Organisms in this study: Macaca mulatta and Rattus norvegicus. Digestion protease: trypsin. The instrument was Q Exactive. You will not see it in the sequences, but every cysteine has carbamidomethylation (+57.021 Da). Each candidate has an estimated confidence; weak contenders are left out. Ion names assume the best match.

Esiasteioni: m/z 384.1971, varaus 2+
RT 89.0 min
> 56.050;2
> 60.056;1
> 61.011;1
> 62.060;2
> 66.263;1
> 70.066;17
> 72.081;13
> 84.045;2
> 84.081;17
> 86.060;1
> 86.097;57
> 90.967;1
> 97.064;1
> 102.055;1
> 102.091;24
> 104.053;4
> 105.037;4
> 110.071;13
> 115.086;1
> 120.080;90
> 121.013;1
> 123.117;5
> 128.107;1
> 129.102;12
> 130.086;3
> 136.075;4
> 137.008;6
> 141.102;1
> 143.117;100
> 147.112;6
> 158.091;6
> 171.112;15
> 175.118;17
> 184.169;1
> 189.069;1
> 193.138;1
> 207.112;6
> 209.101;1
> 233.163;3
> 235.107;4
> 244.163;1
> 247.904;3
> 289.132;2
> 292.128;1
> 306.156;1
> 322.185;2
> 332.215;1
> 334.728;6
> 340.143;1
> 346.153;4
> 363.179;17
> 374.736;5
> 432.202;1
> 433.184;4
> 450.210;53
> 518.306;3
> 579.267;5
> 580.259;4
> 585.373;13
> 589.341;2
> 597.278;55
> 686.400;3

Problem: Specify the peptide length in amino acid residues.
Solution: Residues: 7.

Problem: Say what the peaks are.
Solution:
  175.118 y1 +R
  306.156 y2 +M
  363.179 y3 +G
  450.210 y4 +S
  597.278 y5 +F
  171.112 b2 +GL
  158.091 y1-NH3
  289.132 y2-NH3
  346.153 y3-NH3
  432.202 y4-H2O
  433.184 y4-NH3
  579.267 y5-H2O
  143.117 a2
  189.069 internal-GM
  207.112 internal-FS-CO
  235.107 internal-FS
  292.128 internal-FSG
  86.097 L/I immonium
  104.053 M immonium
  120.080 F immonium

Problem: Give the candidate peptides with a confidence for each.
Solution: GLFSGMR (confidence 0.99)

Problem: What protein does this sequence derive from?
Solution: APC membrane recruitment protein 2 (AMER2, F7HQM9, Macaca mulatta), residues 194 to 200.

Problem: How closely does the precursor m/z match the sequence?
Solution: With a calculated m/z of 384.1971, the error comes to +0.1 ppm.

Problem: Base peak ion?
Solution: mz=143.117; ion=a2; description=the first 2 residues (GL), charge 1+, minus CO